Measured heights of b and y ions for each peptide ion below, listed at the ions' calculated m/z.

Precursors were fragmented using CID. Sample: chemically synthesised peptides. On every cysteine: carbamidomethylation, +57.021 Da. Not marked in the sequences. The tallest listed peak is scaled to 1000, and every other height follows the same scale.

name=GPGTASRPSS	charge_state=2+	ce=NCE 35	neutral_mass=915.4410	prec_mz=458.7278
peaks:
155.081 38 = b(2), 193.082 19 = y(2), 212.103 55 = b(3), 267.138 22 = y(5)++, 290.135 179 = y(3),
313.151 149 = b(4), 314.164 40 = b(7)++, 362.690 1000 = b(8)++, 381.691 116 = y(8)++, 384.188 136 = b(5),
406.206 239 = b(9)++, 446.236 486 = y(4), 533.268 492 = y(5), 604.305 545 = y(6), 627.321 344 = b(7),
705.353 157 = y(7), 762.374 225 = y(8), 811.406 12 = b(9)
END

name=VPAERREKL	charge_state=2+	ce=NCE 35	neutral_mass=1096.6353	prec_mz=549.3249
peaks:
197.128 13 = b(2), 260.197 19 = y(2), 268.166 10 = b(3), 273.174 1 = y(4)++, 277.158 5 = b(5)++,
351.224 161 = y(5)++, 355.209 41 = b(6)++, 389.239 12 = y(3), 397.208 98 = b(4), 415.746 18 = y(6)++,
419.730 168 = b(7)++, 451.264 26 = y(7)++, 483.778 1000 = b(8)++, 499.791 93 = y(8)++, 545.341 6 = y(4),
553.309 2 = b(5), 701.442 138 = y(5), 709.410 24 = b(6), 830.484 2 = y(6), 838.453 7 = b(7),
901.521 6 = y(7), 998.574 3 = y(8)
END

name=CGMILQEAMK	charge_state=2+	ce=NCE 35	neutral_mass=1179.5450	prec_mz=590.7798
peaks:
218.059 88 = b(2), 278.153 57 = y(2), 349.100 810 = b(3), 349.190 810 = y(3), 360.191 7 = y(6)++,
462.184 279 = b(4), 478.233 166 = y(4), 482.254 31 = y(8)++, 575.268 185 = b(5), 606.292 324 = y(5),
703.327 70 = b(6), 719.376 1000 = y(6), 832.369 676 = b(7), 832.460 676 = y(7), 903.406 76 = b(8),
963.500 178 = y(8), 1020.522 40 = y(9), 1034.447 133 = b(9)
END

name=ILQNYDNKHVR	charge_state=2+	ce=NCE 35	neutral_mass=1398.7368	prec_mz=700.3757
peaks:
227.175 76 = b(2), 274.187 151 = y(2), 327.196 43 = y(5)++, 355.234 106 = b(3), 411.246 898 = y(3),
466.241 51 = y(7)++, 469.277 73 = b(4), 495.256 7 = b(8)++, 523.262 205 = y(8)++, 539.341 199 = y(4),
563.786 23 = b(9)++, 587.292 1000 = y(9)++, 613.320 42 = b(10)++, 632.340 166 = b(5), 643.834 993 = y(10)++,
653.384 939 = y(5), 747.367 206 = b(6), 768.411 651 = y(6), 861.410 86 = b(7), 931.474 584 = y(7),
989.505 198 = b(8), 1045.517 982 = y(8), 1126.564 17 = b(9), 1173.576 376 = y(9), 1225.632 287 = b(10),
1286.660 11 = y(10)
END

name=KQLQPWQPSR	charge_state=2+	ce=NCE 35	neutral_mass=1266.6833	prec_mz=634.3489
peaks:
257.161 35 = b(2), 262.151 9 = y(2), 298.182 6 = b(5)++, 337.174 7 = y(5)++, 359.204 200 = y(3),
370.245 73 = b(3), 385.701 30 = y(6)++, 391.221 6 = b(6)++, 455.251 4 = b(7)++, 487.262 56 = y(4),
498.303 57 = b(4), 506.272 13 = y(8)++, 547.293 25 = b(9)++, 570.301 122 = y(9)++, 595.356 57 = b(5),
673.342 41 = y(5), 770.394 1000 = y(6), 781.436 35 = b(6), 898.453 204 = y(7), 909.494 102 = b(7),
1006.547 4 = b(8), 1011.537 330 = y(8), 1093.579 116 = b(9), 1139.596 329 = y(9)
END

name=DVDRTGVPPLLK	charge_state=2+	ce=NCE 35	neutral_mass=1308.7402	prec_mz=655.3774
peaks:
215.103 5 = b(2), 260.197 68 = y(2), 330.130 2 = b(3), 372.188 3 = b(7)++, 373.281 13 = y(3),
412.766 2 = y(8)++, 469.241 135 = b(9)++, 470.334 73 = y(4), 486.231 38 = b(4), 490.816 260 = y(9)++,
525.783 119 = b(10)++, 548.330 19 = y(10)++, 567.386 757 = y(5), 582.325 93 = b(11)++, 587.278 5 = b(5),
597.864 344 = y(11)++, 644.300 27 = b(6), 666.455 8 = y(6), 723.476 29 = y(7), 743.368 1000 = b(7),
824.524 47 = y(8), 840.421 45 = b(8), 937.474 6 = b(9), 980.625 5 = y(9), 1050.558 339 = b(10),
1095.652 17 = y(10), 1163.642 277 = b(11)
END

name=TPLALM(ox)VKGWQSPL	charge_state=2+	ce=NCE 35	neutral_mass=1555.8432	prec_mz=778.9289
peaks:
229.155 214 = y(2), 312.192 80 = b(3), 316.187 321 = y(3), 383.229 97 = b(4), 408.224 16 = y(7)++,
444.245 68 = y(4), 496.313 109 = b(5), 531.276 48 = y(9)++, 557.310 30 = b(10)++, 621.339 72 = b(11)++,
623.337 43 = y(11)++, 630.325 56 = y(5), 643.348 81 = b(6), 664.855 401 = b(12)++, 679.879 56 = y(12)++,
687.346 201 = y(6), 713.382 275 = b(13)++, 728.405 95 = y(13)++, 742.417 316 = b(7), 815.441 257 = y(7),
870.512 232 = b(8), 914.509 196 = y(8), 927.533 59 = b(9), 1061.545 218 = y(9), 1113.613 357 = b(10),
1174.629 231 = y(10), 1241.671 749 = b(11), 1245.666 117 = y(11), 1328.703 1000 = b(12), 1358.750 34 = y(12)
END

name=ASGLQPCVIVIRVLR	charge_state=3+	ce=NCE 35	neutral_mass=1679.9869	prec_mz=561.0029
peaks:
159.076 3 = b(2), 175.119 4 = y(1), 194.139 1 = y(3)++, 216.098 15 = b(3), 272.190 5 = y(4)++,
288.203 4 = y(2), 328.732 7 = y(5)++, 329.182 79 = b(4), 378.266 24 = y(6)++, 387.271 8 = y(3),
434.808 21 = y(7)++, 457.241 154 = b(5), 484.342 14 = y(8)++, 543.373 61 = y(4), 554.293 24 = b(6),
564.358 2 = y(9)++, 612.884 1000 = y(10)++, 656.457 4 = y(5), 676.913 671 = y(11)++, 697.403 5 = b(13)++,
714.324 6 = b(7), 733.455 56 = y(12)++, 753.945 26 = b(14)++, 755.525 4 = y(6), 761.966 320 = y(13)++,
805.482 28 = y(14)++, 813.392 3 = b(8), 868.609 1 = y(7), 926.476 2 = b(9), 967.677 1 = y(8),
1025.545 1 = b(10), 1127.708 1 = y(9)
END

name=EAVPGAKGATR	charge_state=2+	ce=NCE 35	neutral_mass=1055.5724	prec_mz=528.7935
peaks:
175.119 7 = y(1), 201.087 74 = b(2), 276.167 5 = y(2), 300.155 33 = b(3), 302.182 3 = y(6)++,
327.184 1 = b(7)++, 330.693 9 = y(7)++, 347.204 6 = y(3), 355.695 1 = b(8)++, 379.219 1000 = y(8)++,
391.214 1 = b(9)++, 397.208 2 = b(4), 404.225 48 = y(4), 428.754 116 = y(9)++, 441.738 2 = b(10)++,
454.230 4 = b(5), 464.272 40 = y(10)++, 532.320 8 = y(5), 603.357 9 = y(6), 653.362 2 = b(7),
660.379 33 = y(7), 710.383 1 = b(8), 757.432 393 = y(8), 781.420 3 = b(9), 856.500 6 = y(9),
882.468 6 = b(10)
END

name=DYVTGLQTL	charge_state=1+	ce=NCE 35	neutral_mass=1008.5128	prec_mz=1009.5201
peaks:
361.208 28 = y(3), 378.166 9 = b(3), 474.292 8 = y(4), 479.214 47 = b(4), 531.314 54 = y(5),
536.235 39 = b(5), 632.361 466 = y(6), 649.319 746 = b(6), 731.430 158 = y(7), 777.378 538 = b(7),
878.425 1000 = b(8), 894.493 14 = y(8)
END

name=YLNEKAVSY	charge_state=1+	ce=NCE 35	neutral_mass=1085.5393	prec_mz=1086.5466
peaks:
368.182 5 = y(3), 391.198 32 = b(3), 439.219 2 = y(4), 520.240 115 = b(4), 567.314 52 = y(5),
648.335 134 = b(5), 696.356 29 = y(6), 719.372 355 = b(6), 810.399 50 = y(7), 818.441 1000 = b(7),
905.473 435 = b(8), 923.483 18 = y(8)
END

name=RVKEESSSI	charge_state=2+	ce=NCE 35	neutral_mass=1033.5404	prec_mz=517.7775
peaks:
219.134 650 = y(2), 256.177 334 = b(2), 306.166 117 = y(3), 321.682 59 = b(5)++, 365.198 259 = b(6)++,
384.272 938 = b(3), 393.198 133 = y(4), 408.714 417 = b(7)++, 439.727 809 = y(8)++, 452.230 662 = b(8)++,
513.314 25 = b(4), 642.357 1000 = b(5), 651.283 87 = y(6), 729.389 627 = b(6), 779.378 106 = y(7),
816.421 733 = b(7), 878.447 91 = y(8), 903.453 247 = b(8)
END